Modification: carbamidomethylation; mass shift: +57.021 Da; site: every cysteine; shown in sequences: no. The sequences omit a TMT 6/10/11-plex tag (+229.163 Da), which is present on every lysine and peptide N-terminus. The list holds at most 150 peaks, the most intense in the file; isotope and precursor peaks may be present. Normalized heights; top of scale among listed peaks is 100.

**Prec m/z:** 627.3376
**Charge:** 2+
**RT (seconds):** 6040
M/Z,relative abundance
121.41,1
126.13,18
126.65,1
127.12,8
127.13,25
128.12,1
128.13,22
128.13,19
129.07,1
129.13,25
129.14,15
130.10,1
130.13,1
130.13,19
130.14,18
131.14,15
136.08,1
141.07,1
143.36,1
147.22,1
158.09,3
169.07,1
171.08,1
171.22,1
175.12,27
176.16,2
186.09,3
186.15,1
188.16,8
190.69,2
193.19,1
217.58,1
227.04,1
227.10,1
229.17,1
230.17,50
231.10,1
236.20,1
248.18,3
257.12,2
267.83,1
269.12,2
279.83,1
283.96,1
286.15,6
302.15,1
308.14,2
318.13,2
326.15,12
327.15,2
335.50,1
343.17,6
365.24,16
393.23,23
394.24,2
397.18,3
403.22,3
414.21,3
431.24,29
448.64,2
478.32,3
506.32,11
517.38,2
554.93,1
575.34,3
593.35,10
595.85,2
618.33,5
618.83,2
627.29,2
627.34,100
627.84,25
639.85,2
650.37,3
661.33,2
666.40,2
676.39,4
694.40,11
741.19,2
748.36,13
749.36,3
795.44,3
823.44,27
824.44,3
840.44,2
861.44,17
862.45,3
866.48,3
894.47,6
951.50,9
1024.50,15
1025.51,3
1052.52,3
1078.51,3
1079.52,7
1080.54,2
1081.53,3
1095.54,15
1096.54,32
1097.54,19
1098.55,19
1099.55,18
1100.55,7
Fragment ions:
175.12  y1
431.24  y4
661.33  y6
748.36  y7
861.44  y8
393.23  b1
506.32  b2
593.35  b3
694.40  b4
823.44  b5
894.47  b6
951.50  b7
158.09  y1-NH3
286.15  y2-NH3
343.17  y3-NH3
414.21  y4-NH3
575.34  b3-H2O
676.39  b4-H2O
365.24  a1
478.32  a2
666.40  a4
795.44  a5
866.48  a6
618.33  parent-H2O 2+
627.34  parent 2+
129.07  internal AG
186.09  internal GQ
231.10  internal TE
257.12  internal AGQ
318.13  internal STE
136.08  imm(Y)
230.17  tag ion
126.13  reporter
127.12  reporter
127.13  reporter
128.12  reporter
128.13  reporter
128.13  reporter
129.13  reporter
129.14  reporter
130.13  reporter
130.13  reporter
130.14  reporter
131.14  reporter
394.24  b1 isotope
618.83  parent-H2O 2+ isotope
627.84  parent 2+ isotope
749.36  y7 isotope
824.44  b5 isotope
862.45  y8 isotope
Peptide call: YLSTEAGQR 99%
Chemical formula: C51[13C]4H89N14[15N]O18
Bonds covered: 8 of 8
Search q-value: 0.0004
From protein: Leucine-rich repeat and calponin homology domain-containing protein 4 (LRCH4, O75427)
Location: 257-265
Protein's organism: Homo sapiens
Precursor neutral mass: 1252.661 Da
Order not fixed by the main ion series: none

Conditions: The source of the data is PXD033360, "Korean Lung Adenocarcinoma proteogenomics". The origin of the sample is Homo sapiens. Digest: trypsin. Acquisition details: instrument Q Exactive, fragmentation HCD.